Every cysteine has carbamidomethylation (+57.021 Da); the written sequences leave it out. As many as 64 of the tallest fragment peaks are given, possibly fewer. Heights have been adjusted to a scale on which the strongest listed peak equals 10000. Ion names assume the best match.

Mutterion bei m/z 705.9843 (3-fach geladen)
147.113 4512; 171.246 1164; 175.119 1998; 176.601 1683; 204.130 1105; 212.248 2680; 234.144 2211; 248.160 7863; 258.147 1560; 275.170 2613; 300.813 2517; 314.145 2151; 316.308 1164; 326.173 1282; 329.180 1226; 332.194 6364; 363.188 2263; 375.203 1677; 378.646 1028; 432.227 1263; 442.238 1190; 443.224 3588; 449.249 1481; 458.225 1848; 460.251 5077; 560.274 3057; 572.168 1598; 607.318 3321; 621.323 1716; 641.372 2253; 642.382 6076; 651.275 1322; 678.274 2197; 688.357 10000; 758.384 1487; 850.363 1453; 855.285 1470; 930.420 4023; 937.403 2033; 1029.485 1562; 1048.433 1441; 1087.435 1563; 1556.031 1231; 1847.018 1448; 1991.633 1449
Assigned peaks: 147.113 [y1 +K], 234.144 [y2 +S], 621.323 [y6], 758.384 [y7 +H], 930.420 [y9 +GD], 1029.485 [y10 +V], 329.180 [b3 +KAE], 458.225 [b4 +E], 1087.435 [b10]
Candidate peptides:
  KAEEPCNSGNVGDHAQSTSK 90%
PTMs: only the fixed ones
Calculated mass: 2114.9287 Da
Precursor mass error: +1.1 ppm
Backbone bonds with an ion: 8 of 19
Precursor neutral mass: 2114.931 Da
Stretches of unproven order: K1-E3, P5-N10, G12-D13, A15-T18

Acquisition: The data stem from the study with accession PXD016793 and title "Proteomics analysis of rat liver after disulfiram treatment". Taxon: Rattus norvegicus. Sample details: strain: Sprague-Dawley; material: liver; treatment: disulfiram; dose: 100 mg/kg body weight; medium: standard diet; time: 12 weeks. Proteolysis: trypsin. Instrument: Q Exactive (fragmentation by HCD).